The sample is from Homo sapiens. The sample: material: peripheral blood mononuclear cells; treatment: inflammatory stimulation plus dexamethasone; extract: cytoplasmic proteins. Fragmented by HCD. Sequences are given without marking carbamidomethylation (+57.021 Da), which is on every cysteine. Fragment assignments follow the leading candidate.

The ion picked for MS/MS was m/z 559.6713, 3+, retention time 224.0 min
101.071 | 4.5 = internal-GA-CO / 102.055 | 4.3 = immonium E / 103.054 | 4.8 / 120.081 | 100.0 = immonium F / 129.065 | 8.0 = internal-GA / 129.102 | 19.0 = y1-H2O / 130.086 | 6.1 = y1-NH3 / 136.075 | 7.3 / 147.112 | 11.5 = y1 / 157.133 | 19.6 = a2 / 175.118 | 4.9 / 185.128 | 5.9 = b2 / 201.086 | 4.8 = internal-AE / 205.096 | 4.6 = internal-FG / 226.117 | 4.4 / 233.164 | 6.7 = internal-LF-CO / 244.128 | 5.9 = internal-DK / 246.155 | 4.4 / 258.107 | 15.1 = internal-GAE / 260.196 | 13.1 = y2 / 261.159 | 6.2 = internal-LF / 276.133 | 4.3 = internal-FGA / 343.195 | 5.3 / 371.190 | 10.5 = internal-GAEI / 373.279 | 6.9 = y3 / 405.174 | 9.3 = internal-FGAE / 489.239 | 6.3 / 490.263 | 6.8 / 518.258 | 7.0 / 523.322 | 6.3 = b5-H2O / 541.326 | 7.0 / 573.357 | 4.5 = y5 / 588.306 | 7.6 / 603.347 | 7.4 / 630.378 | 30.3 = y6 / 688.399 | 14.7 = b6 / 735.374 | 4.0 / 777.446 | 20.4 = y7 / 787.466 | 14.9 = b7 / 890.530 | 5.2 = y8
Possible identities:
1. AIDKLFVLFGAEILK (confidence 99%)
Modified residues: none
Source protein: Transaldolase (TALDO1, P37837)
Residues: 83-97
Residues whose order the peaks leave open: A1-I2, D3-F6, A11-E12